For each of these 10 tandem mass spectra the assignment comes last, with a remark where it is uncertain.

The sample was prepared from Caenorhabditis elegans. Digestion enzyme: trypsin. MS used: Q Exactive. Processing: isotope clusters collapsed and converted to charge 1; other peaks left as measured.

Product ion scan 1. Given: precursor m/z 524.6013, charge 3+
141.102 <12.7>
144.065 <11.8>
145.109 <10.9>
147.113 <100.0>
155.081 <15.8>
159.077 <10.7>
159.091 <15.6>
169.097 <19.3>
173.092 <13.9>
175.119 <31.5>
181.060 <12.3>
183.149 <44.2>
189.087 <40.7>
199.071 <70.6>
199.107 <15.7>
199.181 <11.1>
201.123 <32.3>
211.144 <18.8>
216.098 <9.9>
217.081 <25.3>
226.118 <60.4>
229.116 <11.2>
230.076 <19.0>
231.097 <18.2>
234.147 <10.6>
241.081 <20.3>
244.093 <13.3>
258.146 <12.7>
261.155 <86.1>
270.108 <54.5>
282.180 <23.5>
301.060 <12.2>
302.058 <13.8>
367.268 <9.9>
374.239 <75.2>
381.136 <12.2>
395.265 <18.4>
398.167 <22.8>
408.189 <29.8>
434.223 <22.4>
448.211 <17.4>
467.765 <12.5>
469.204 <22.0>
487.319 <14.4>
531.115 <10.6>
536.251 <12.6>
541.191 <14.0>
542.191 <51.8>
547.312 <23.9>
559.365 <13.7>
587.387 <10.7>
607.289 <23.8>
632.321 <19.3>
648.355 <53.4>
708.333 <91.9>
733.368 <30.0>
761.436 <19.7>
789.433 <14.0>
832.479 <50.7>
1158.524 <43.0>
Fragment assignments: y1 +K (147.113) | y3 +C[+57.0215]T (408.189) | y4 +Q (536.251) | y5 +A (607.289) | y6 +T (708.333) | b2 +AP (169.097) | b3 +I (282.180) | b4 +L (395.265) | y11-H2O (1158.524) | a2 (141.102) | a4 (367.268) | internal PGNE (398.167) | internal PGNEA (469.204)
Proposed sequence: APILPGNEATAQC[+57.0215]TK with an M+1 precursor (near certain, 99%)

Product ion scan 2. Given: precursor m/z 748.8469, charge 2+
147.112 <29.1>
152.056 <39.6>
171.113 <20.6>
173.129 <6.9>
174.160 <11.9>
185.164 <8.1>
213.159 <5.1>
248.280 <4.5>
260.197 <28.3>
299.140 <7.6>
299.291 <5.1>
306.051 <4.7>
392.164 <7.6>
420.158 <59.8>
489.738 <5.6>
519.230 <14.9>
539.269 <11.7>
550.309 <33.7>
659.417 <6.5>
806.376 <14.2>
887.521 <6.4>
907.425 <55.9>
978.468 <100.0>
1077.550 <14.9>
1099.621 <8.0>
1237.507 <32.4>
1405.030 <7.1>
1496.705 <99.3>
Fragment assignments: y1 +K (147.112) | y2 +L (260.197) | y6 (806.376) | y7 +T (907.425) | y8 +A (978.468) | y8(2+) (489.738) | y9 +V (1077.550) | y9(2+) (539.269) | b3 +C[+39.9949]YI (420.158) | b4 +V (519.230) | b10 (1237.507) | a3 (392.164) | internal VA (171.113) | internal IV-CO (185.164) | internal IV (213.159)
Proposed sequence: C[+39.9949]YIVATC[+57.0215]DRDLK (likely, 70%)

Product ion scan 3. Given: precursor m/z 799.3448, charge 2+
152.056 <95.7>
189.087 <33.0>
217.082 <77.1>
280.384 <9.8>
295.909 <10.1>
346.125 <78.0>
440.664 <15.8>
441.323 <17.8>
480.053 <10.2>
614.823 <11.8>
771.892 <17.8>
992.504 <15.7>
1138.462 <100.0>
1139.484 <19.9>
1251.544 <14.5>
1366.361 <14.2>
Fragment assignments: y10 (1138.462) | y11 +I (1251.544) | b2 +SE (217.082) | b3 +E (346.125) | a2 (189.087)
Proposed sequence: SEEISLDDDSETEK with an M+1 precursor (toss-up, 60%)

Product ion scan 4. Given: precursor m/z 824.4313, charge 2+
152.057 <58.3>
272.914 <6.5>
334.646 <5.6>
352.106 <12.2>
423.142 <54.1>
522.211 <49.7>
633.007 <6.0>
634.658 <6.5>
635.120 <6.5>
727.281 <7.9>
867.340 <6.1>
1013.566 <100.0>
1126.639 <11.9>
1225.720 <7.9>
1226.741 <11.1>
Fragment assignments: y9 (1013.566) | y10 +I (1126.639) | y11 +V (1225.720) | b3 +C[+39.9949]HA (352.106) | b4 +A (423.142) | b5 +V (522.211)
Proposed sequence: C[+39.9949]HAAVIPALLESLDR (long shot, 35%)

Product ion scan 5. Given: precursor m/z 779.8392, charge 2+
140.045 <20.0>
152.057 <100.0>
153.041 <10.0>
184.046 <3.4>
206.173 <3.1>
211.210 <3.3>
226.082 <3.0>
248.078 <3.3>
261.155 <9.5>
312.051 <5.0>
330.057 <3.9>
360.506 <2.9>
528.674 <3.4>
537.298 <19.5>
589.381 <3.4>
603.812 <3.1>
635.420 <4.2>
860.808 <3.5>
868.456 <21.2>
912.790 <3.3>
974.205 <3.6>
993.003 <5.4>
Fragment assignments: y3 +GGK (261.155) | y5 +YL (537.298) | y8 +PAY (868.456)
Proposed sequence: ETDGGDDPAYYLGGK with an M+1 precursor (toss-up, 60%)

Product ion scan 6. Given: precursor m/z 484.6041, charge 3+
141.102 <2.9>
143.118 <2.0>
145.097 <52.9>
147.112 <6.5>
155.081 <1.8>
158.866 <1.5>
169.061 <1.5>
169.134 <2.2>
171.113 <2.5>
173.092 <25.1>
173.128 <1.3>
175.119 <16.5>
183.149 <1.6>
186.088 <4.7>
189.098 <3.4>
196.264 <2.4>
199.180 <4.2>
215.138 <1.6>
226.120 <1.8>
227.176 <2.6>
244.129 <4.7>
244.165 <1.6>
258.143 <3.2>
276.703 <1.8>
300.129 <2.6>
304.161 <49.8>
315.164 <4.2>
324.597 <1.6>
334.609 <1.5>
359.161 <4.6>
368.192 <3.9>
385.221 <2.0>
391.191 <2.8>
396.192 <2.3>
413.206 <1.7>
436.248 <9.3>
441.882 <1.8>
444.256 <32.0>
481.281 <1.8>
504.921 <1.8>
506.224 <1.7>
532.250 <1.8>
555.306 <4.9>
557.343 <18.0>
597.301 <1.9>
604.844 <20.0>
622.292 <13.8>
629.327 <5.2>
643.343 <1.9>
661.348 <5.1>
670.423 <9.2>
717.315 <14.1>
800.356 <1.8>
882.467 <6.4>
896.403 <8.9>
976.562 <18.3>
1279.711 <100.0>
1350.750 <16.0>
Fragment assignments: y1 +R (175.119) | y2 +E (304.161) | y5 +PLD (629.327) | y5(2+) (315.164) | y8 +PGV (882.467) | y10(2+) +AR (555.306) | y11(2+) +V (604.844) | y12 +A (1279.711) | y13 +A (1350.750) | b2 +TA (173.092) | b3 +A (244.129) | b2-H2O (155.081) | b3-H2O (226.120) | a2 (145.097) | internal AV-CO (143.118) | internal AV (171.113)
Proposed sequence: TAAVARPGVPLDER (near certain, 99%)

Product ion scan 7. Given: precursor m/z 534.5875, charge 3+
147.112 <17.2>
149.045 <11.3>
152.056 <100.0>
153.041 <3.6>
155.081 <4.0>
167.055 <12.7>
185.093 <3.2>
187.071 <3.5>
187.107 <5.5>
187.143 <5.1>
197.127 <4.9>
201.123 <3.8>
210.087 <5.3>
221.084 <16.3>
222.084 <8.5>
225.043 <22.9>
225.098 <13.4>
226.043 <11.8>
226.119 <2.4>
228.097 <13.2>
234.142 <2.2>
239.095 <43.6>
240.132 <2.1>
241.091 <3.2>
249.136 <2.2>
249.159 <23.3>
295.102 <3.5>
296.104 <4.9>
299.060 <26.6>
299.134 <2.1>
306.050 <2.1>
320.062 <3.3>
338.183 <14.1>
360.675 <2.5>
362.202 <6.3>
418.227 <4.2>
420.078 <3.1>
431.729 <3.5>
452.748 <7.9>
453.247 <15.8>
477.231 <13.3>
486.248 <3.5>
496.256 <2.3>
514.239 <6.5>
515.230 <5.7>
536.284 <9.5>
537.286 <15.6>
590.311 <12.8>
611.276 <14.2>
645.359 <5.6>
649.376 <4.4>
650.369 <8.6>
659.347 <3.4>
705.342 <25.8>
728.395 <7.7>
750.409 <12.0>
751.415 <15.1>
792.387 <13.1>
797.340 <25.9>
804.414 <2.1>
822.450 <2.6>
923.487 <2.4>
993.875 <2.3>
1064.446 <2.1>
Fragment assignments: y1 +K (147.112) | y2 +S (234.142) | y4 +AG (362.202) | y5 +D (477.231) | y6 +I (590.311) | y7 +D (705.342) | y8 +V (804.414) | b2 +SH (225.098) | b3 +L (338.183) | b5 +SA (496.256) | b6 +D (611.276) | b8 +AD (797.340)
Proposed sequence: SHLSADADVDIDAGSK with an M+1 precursor (near certain, 99%)

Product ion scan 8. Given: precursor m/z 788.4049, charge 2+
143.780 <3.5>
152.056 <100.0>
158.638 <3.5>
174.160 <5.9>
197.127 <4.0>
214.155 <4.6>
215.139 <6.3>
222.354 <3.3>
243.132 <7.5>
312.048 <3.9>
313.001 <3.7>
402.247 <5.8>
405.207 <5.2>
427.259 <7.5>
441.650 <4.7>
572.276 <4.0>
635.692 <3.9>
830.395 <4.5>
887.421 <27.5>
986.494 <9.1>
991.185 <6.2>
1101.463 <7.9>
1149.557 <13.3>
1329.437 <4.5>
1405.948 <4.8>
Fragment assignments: y7 (830.395) | y8 +G (887.421) | y9 +V (986.494) | y10 +Y (1149.557) | b2 +EI (243.132) | b4 +LA (427.259) | a2 (215.139)
Proposed sequence: EILAYVGN[+0.9840]EQPSVR (likely, 65%); EILAYVGNEQ[+0.9840]PSVR (long shot, 20%)

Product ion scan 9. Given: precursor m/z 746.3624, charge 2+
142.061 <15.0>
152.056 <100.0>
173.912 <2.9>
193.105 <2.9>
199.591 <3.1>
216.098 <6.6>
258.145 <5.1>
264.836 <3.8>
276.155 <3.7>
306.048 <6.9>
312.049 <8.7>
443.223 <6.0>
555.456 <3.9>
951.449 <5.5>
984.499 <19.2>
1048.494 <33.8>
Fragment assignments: y9 (951.449) | y10 +P (1048.494) | b3 +GVT (258.145) | b5 +NA (443.223) | y10-CH4SO (984.499)
Proposed sequence: GVTNAPGEISVDGM[+15.9949]K with an M+1 precursor (toss-up, 55%)

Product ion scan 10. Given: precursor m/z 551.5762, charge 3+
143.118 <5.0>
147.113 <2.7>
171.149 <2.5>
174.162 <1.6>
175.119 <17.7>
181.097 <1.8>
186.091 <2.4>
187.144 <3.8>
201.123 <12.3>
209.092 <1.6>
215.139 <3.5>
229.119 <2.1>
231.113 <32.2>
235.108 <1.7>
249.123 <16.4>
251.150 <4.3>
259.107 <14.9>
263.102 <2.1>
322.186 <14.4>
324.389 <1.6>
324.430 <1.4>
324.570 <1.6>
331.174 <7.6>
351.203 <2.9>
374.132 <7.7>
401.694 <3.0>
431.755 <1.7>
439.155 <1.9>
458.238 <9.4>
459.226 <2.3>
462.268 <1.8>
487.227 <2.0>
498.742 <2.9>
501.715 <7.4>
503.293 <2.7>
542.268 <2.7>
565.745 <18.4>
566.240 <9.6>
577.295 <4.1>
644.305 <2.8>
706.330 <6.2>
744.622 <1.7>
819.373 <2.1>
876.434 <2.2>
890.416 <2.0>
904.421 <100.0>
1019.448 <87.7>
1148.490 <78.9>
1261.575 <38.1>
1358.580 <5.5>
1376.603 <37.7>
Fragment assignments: y1 +R (175.119) | y5(2+) (331.174) | y7 +NE (904.421) | y8 +N[+0.9840] (1019.448) | y9 +E (1148.490) | y10 +L (1261.575) | y11 +D (1376.603) | y5-NH3 (644.305) | y8-NH3(2+) (501.715) | y9-H2O(2+) (565.745) | y9-NH3(2+) (566.240) | y11-H2O (1358.580) | b2-H2O (259.107) | b3-H2O (374.132) | a2 (249.123) | internal DL-CO (201.123) | internal DL (229.119) | internal FD-CO (235.108) | internal FD (263.102) | internal SENR (487.227)
Proposed sequence: EFDLEN[+0.9840]NESENRR (very likely, 95%)